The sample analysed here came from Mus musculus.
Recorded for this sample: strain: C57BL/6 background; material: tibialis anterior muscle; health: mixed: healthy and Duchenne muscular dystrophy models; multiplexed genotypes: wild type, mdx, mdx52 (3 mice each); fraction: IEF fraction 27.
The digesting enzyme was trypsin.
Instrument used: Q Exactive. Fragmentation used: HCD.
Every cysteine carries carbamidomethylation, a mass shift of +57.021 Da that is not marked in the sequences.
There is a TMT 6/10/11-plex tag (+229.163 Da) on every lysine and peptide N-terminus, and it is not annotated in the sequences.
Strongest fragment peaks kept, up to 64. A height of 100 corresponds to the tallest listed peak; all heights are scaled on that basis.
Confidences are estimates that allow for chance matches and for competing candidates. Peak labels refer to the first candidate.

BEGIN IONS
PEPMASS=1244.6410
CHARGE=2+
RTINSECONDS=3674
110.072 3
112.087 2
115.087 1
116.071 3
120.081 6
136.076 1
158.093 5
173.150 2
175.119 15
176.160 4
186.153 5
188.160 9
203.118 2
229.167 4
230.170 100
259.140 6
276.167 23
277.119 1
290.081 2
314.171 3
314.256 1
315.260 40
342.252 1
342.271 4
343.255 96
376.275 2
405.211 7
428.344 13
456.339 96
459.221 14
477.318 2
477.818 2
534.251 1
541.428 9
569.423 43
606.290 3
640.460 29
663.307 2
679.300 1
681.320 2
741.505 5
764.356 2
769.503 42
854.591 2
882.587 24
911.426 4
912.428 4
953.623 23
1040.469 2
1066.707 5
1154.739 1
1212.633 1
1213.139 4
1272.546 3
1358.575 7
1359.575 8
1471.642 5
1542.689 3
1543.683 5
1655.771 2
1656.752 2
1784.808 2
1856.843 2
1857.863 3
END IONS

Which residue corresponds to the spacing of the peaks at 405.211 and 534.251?
Peak-to-peak difference 129.040; matches glutamate (E), residue mass 129.043.

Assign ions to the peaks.
175.119 [y1], 276.167 [y2], 405.211 [y3], 534.251 [y4], 681.320 [y5], 343.255 [b1], 456.339 [b2], 569.423 [b3], 640.460 [b4], 769.503 [b5], 882.587 [b6], 953.623 [b7], 1066.707 [b8], 158.093 [y1-NH3], 259.140 [y2-NH3], 663.307 [y5-H2O], 764.356 [y6-CH4SO], 911.426 [y7-CH4SO], 1040.469 [y8-CH4SO], 1358.575 [y11-CH4SO], 1542.689 [y13-CH4SO], 1655.771 [y14-CH4SO], 1784.808 [y15-CH4SO], 315.260 [a1], 428.344 [a2], 541.428 [a3], 741.505 [a5], 854.591 [a6], 1212.633 [prec-CH4SO++], 277.119 [internal EF], 290.081 [internal CE], 314.171 [internal IAE], 112.087 [Imm-R-NH3], 120.081 [Imm-F], 230.170 [whole tag], 912.428 [y7-CH4SO isotope], 1359.575 [y11-CH4SO isotope], 1543.683 [y13-CH4SO isotope]

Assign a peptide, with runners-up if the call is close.
LLIAELAISACEFM[Oxidation]FEETR
Posterior probability: 99%

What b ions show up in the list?
b1, b2, b3, b4, b5, b6, b7 and b8.